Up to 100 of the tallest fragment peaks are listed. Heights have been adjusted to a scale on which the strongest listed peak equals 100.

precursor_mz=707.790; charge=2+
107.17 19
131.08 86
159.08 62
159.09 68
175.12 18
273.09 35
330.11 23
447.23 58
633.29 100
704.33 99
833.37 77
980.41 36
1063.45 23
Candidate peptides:
1. WTM[Oxidation]M[Oxidation]EAGESGQR - 99%
Molecular formula: C56H87N17O22S2
Intensity explained: 68%
Cleavages seen: 6 of 11
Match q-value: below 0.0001
Neutral mass: 1413.565 Da
Order not fixed by the main ion series: W1-M3, G7-E8, S9-Q11
Assigned peaks: 159.09: imm W | 175.12: y1 | 447.23: y4 | 633.29: y6 | 704.33: y7 | 833.37: y8 | 980.41: y9 | 1063.45: y10-CH4SO

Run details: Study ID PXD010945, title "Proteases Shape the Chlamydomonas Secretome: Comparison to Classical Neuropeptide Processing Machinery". Source organism: Chlamydomonas reinhardtii. Experimental condition: material: soluble secretome of mating gametes; extract: SDS-PAGE gel slice, tryptic digest. The proteins underwent trypsin digestion. Data were collected on Orbitrap Fusion.